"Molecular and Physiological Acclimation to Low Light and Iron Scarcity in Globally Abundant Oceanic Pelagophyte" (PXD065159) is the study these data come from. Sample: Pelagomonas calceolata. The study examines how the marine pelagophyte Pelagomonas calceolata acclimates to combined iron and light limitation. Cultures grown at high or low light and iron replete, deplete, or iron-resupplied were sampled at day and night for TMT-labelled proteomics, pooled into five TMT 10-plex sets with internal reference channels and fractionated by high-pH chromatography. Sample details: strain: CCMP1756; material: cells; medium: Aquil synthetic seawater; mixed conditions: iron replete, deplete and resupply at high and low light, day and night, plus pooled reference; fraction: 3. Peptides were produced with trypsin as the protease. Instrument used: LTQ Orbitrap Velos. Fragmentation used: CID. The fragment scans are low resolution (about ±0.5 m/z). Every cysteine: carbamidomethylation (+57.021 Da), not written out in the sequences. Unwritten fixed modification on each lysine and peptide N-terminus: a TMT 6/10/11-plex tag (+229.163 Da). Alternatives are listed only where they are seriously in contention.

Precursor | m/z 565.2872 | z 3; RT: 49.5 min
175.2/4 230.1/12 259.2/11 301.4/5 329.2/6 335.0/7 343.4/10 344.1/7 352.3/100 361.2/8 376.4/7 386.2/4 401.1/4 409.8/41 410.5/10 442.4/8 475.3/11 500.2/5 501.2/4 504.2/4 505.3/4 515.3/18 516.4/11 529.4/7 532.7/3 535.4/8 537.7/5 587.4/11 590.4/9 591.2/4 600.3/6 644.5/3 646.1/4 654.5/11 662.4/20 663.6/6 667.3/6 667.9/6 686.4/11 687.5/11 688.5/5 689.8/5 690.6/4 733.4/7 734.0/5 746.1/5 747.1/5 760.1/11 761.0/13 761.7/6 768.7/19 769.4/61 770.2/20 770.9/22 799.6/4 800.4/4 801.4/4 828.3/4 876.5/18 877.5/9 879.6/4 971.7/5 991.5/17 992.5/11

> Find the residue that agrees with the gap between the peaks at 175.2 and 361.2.
The spacing of 186.0 matches tryptophan (W), whose residue mass is 186.1.

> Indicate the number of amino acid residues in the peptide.
A total of 12 residues.

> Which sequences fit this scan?
GVEFVDDGERWR
Est. probability: 0.99

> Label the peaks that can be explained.
* 175.2 = y1
* 361.2 = y2
* 352.3 = y5²⁺
* 409.8 = y6²⁺
* 590.4 = y9²⁺
* 386.2 = b2
* 515.3 = b3
* 662.4 = b4
* 876.5 = b6
* 991.5 = b7
* 667.3 = b10²⁺
* 500.2 = y3-NH3
* 686.4 = y5-NH3
* 801.4 = y6-NH3
* 733.4 = a5
* 259.2 = a1 or y3²⁺
* 663.6 = b4 13C
* 877.5 = b6 13C
* 992.5 = b7 13C

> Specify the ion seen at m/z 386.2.
Ion b2 is the peak at m/z 386.2: the first 2 residues (GV), charge 1+.

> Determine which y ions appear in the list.
y1, y2, y5, y6 and y9.

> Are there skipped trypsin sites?
No cut occurred after R10, so the count is 1.